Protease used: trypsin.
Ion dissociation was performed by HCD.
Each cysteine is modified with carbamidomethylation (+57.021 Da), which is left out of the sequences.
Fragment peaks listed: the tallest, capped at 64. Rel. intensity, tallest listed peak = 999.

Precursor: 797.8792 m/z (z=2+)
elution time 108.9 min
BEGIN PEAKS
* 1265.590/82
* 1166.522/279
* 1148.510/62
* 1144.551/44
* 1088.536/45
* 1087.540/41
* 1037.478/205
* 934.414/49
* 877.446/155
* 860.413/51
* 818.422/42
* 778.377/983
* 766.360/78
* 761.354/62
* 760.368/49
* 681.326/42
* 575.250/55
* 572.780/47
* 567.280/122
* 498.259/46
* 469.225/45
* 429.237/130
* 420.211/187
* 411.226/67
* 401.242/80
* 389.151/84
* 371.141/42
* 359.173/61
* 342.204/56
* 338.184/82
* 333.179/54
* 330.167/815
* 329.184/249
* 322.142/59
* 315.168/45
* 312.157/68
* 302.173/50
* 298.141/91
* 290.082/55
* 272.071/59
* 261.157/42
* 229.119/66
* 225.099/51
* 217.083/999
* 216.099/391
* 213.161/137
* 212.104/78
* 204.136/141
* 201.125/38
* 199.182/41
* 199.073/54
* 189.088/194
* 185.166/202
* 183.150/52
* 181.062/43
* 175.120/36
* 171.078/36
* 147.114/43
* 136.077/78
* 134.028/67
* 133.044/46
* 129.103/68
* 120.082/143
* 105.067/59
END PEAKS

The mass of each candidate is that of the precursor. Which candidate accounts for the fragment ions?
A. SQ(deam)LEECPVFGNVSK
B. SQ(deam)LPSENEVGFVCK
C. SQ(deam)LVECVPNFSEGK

SQ(deam)LVECVPNFSEGK, candidate C. Ion types: b and y; matched: 5 for A, 4 for B and 14 for C.

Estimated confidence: very high, 99%
Labelled peaks:
b(2)	217.083
y(7)	778.377
b(3)	330.167
y(10)	1166.522
y(9)	1037.478
internal-LV-CO	185.166
a(2)	189.088
y(4)	420.211
y(8)	877.446
imm(F)	120.082
y(2)	204.136
internal-LV	213.161
b(4)	429.237
y(5)	567.280
internal-VEC	389.151
y(11)	1265.590
a(4)	401.242
internal-PN	212.104
y(1)-H2O	129.103
b(3)-H2O	312.157
b(4)-H2O	411.226
internal-VE	229.119
y(7)-NH3	761.354
y(10)-H2O	1148.510
internal-PNF	359.173
internal-EC-H2O	272.071
internal-Q(deam)LV	342.204
internal-EC	290.082
y(10)-NH3²⁺	575.250
y(3)	333.179
b(2)-H2O	199.073
y(8)-NH3	860.413
a(3)	302.173
y(7)-H2O	760.368
imm(C(cam))	133.044
y(3)-H2O	315.168
y(1)	147.114
internal-VEC-H2O	371.141
y(6)	681.326
internal-VE-CO	201.125